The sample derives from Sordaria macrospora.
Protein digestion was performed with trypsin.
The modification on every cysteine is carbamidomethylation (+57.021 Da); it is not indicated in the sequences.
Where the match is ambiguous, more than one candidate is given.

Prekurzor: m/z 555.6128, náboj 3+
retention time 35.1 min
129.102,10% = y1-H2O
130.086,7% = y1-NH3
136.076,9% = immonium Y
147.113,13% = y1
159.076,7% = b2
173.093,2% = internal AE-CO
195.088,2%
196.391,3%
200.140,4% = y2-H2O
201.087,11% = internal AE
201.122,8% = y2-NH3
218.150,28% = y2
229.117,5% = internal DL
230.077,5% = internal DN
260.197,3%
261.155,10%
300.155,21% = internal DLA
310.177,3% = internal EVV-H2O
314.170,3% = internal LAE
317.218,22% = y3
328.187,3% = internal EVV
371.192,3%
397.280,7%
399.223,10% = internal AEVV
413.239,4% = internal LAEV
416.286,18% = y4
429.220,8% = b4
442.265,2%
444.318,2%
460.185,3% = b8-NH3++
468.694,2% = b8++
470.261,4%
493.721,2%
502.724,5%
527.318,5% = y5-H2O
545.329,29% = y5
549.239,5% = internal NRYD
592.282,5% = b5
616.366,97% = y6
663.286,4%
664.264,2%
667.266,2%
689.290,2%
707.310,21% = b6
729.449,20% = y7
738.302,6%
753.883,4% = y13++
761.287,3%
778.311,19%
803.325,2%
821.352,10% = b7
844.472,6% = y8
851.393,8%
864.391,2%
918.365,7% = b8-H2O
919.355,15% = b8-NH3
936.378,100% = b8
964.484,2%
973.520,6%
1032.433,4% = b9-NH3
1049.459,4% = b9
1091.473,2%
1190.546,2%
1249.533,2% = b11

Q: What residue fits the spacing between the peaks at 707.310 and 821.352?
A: The gap amounts to 114.042; the matching residue is asparagine (N) at residue mass 114.043.

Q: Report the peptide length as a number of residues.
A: The peptide is 15 residues long.

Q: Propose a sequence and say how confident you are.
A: GTNRYDNDLAEVVAK
Reliability: 0.99
Probable co-eluting peptide: HGDIEDALLK (2+, m/z 555.79): 195.09 (b2), 260.20 (y2), 444.32 (y4), 667.27 (b6), 738.30 (b7), 851.39 (b8), 973.52 (y9)